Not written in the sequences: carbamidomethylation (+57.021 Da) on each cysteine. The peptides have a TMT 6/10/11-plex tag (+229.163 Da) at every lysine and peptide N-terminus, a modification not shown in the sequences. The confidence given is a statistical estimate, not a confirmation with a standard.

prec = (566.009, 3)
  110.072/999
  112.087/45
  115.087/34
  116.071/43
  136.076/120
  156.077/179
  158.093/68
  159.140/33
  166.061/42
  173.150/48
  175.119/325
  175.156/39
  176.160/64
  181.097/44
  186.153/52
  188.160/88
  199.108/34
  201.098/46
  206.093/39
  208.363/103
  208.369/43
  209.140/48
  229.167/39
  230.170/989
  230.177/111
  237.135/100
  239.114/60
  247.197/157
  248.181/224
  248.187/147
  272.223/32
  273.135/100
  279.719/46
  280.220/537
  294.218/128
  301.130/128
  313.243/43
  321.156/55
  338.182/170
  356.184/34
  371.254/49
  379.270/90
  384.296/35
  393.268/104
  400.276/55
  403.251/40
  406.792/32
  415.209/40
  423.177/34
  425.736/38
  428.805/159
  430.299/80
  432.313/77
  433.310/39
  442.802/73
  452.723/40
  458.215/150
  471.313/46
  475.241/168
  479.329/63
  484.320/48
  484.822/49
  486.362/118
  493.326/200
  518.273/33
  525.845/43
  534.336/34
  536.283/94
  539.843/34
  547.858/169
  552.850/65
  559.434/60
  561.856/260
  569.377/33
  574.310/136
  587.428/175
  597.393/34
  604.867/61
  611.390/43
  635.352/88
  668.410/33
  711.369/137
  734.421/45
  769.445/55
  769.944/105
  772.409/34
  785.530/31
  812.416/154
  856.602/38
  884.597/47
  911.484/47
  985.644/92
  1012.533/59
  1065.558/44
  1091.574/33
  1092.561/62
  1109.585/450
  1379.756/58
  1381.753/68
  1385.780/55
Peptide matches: {"KPTVTHVHYR": "99%"}
PTMs: only the fixed ones
Molecular formula: C72[13C]8H128N20[15N]2O18
Intensity explained: 60%
Cleavages seen: 9 of 9
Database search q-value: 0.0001
Taxon: Homo sapiens
Neutral mass: 1695.005 Da
Stretches of unproven order: none
Fragment assignments: 110.072 imm H; 112.087 imm R-NH3; 136.076 imm Y; 158.093 y1-NH3; 175.119 y1; 181.097 PT-H2O internal; 199.108 PT internal; 209.140 HV-CO internal; 230.170 intact tag; 237.135 HV internal; 239.114 TH internal; 273.135 HY-CO internal; 294.218 b1++; 301.130 HY internal; 321.156 y2-NH3; 338.182 y2; 356.184 y5++; 393.268 b3++; 442.802 b4++; 458.215 y3-NH3; 475.241 y3; 484.320 b5-H2O++; 484.822 b5-H2O++ isotope; 493.326 b5++; 536.283 PTVTH internal; 552.850 b6-H2O++; 559.434 a1; 561.856 b6++; 574.310 y4; 587.428 b1; 611.390 b7++; 635.352 PTVTHV internal; 711.369 y5; 785.530 b3; 812.416 y6; 856.602 a4; 884.597 b4; 911.484 y7; 985.644 b5; 1012.533 y8; 1091.574 y9-H2O; 1092.561 y9-NH3; 1109.585 y9

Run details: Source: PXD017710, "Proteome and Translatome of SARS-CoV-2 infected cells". Taxon: Homo sapiens. Experimental condition: run type: fraction series; material: cells; fraction: 8. Protein digestion was performed with trypsin. Instrument: Q Exactive HF; fragmentation: HCD.